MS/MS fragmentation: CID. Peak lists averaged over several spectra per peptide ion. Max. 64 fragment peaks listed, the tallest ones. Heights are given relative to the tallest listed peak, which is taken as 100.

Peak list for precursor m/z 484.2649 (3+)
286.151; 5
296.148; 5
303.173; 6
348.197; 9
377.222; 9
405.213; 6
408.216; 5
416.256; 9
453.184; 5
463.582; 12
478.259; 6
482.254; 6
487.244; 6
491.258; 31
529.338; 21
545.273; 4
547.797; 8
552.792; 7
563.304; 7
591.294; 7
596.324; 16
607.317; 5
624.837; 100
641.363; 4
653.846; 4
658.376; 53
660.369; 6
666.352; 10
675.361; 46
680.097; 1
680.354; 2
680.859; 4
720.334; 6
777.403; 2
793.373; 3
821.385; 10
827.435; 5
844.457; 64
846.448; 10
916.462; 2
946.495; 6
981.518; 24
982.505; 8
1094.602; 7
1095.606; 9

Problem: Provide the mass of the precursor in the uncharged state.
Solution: Mass (neutral) 1449.773 Da, computed as (m/z − 1.00728) × 3.

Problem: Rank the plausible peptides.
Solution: TTGPLHWELLQR (confident, 99%)

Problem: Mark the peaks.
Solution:
  286.151 y2-NH3
  303.173 y2
  348.197 int(PLH)
  405.213 int(GPLH)
  416.256 y3
  453.184 int(HWE)
  478.259 precursor-H2O^3
  482.254 y7-H2O^2
  491.258 y7^2
  529.338 y4
  547.797 y8^2
  596.324 y9^2
  607.317 b6
  624.837 y10^2
  641.363 y5-NH3
  658.376 y5
  666.352 y11-H2O^2
  675.361 y11^2
  793.373 b7
  827.435 y6-NH3
  844.457 y6
  981.518 y7
  1094.602 y8

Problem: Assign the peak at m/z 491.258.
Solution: The signal at m/z 491.258 corresponds to y7^2, namely the last 7 residues (HWELLQR), charge 2+.

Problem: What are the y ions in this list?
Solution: y2, y3, y4, y5, y6, y7, y8, y9, y10 and y11.